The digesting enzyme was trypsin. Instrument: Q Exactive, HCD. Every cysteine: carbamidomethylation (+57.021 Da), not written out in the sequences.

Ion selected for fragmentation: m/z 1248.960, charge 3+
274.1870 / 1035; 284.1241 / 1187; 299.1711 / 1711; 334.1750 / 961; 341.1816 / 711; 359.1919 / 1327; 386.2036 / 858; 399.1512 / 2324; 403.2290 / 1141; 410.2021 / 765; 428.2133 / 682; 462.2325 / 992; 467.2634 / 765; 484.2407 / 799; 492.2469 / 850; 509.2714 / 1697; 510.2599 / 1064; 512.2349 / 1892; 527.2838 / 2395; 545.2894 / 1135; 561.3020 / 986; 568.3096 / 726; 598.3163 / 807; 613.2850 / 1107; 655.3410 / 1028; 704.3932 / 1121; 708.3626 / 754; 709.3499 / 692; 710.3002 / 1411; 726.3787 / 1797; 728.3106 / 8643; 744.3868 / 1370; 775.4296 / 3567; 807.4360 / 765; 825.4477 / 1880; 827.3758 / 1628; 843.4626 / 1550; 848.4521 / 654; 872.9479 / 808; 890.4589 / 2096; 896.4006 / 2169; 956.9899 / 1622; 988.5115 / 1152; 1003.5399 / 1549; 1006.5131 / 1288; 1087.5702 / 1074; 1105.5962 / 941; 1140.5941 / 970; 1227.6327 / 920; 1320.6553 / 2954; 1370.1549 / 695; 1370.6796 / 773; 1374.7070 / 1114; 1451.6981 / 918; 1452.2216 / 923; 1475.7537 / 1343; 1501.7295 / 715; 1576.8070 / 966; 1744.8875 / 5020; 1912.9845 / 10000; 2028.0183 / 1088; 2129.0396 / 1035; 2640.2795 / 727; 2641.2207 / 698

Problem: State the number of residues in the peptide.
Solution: Number of residues: 36.

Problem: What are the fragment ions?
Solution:
- 403.2290: y3 +LDR
- 704.3932: y6 +TTV
- 775.4296: y7 +A
- 890.4589: y8 +D
- 1003.5399: y9 +L
- 1140.5941: y10 +H
- 1227.6327: y11 +S
- 1374.7070: y12 +F
- 1475.7537: y13 +T
- 1576.8070: y14 +T
- 1744.8875: y16 +PA
- 872.9479: y16++
- 1912.9845: y18 +PA
- 956.9899: y18++
- 2028.0183: y19 +D
- 2129.0396: y20 +T
- 2640.2795: y25
- 1320.6553: y25++
- 1370.1549: y26++ +V
- 1451.6981: y27++ +Y
- 359.1919: b4
- 545.2894: b6 +SV
- 744.3868: b8 +QA
- 843.4626: b9 +V
- 1006.5131: b10 +Y
- 1105.5962: b11 +V
- 386.2036: y3-NH3
- 341.1816: b4-H2O
- 428.2133: b5-H2O
- 527.2838: b6-H2O
- 655.3410: b7-H2O
- 726.3787: b8-H2O
- 825.4477: b9-H2O
- 988.5115: b10-H2O
- 1087.5702: b11-H2O
- 1370.6796: b14-H2O
- 284.1241: int. PAD
- 299.1711: int. VQA
- 334.1750: int. AVY
- 399.1512: int. PADD
- 462.2325: int. QAVY
- 512.2349: int. PADDI
- 613.2850: int. PADDIT

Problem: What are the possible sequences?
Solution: GSITSVQAVYVPADDITDPAPATTFSHLDATTVLDR (almost certain, 99%)

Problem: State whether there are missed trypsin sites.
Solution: No site was missed.

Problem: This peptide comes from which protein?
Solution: ATP synthase subunit beta (LtaPh_2512221, A0A640KJH9, Leishmania tarentolae), residues 505 to 540; number of other genes with the same peptide: 3.

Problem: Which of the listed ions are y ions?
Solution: y3, y6, y7, y8, y9, y10, y11, y12, y13, y14, y16, y18, y19, y20, y25, y26 and y27.